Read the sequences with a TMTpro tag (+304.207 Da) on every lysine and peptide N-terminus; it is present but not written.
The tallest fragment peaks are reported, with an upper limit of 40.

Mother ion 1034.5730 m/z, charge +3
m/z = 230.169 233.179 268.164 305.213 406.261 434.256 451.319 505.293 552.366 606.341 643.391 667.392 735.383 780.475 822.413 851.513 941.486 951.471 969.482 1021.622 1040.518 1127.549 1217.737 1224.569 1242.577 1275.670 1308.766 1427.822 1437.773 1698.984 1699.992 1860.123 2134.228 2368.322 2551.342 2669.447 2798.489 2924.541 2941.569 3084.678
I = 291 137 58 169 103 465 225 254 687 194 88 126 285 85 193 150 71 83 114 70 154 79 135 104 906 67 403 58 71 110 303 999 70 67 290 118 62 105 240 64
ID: EATESFASDPILYRPVAVALDTK
Est. probability: 99%
PTMs: only the fixed ones | Chemical formula: C128[13C]14H227N29[15N]4O43 | Precursor mass error: +1.0 ppm | Intensity explained: 71% | Cleavages seen: 16 of 22 | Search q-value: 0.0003 | Stretches of unproven order: P10-R14, P15-V16, A17-V18
Interpreted peaks: 268.164 internal PVA, 305.213 tag ion, 406.261 a1, 434.256 b1, 451.319 y1, 505.293 b2, 552.366 y2, 606.341 b3, 643.391 internal PILYR, 667.392 y3, 735.383 b4, 780.475 y4, 822.413 b5, 851.513 y5, 941.486 a6, 951.471 b6-H2O, 969.482 b6, 1021.622 y7, 1040.518 b7, 1127.549 b8, 1217.737 y9, 1224.569 b9-H2O, 1242.577 b9, 1275.670 b21²⁺, 1860.123 y14

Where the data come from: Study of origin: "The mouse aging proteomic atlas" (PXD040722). The sample comes from Mus musculus. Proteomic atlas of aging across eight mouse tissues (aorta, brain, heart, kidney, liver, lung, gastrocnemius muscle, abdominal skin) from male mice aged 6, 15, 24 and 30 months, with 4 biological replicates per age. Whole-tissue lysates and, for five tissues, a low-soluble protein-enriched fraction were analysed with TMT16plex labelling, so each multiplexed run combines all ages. The sample: strain: C57BL/6J; genotype: wild type; mixed in run: ages 6, 15, 24 and 30 months. The proteins had been digested by trypsin. These spectra were measured on Orbitrap Fusion Lumos.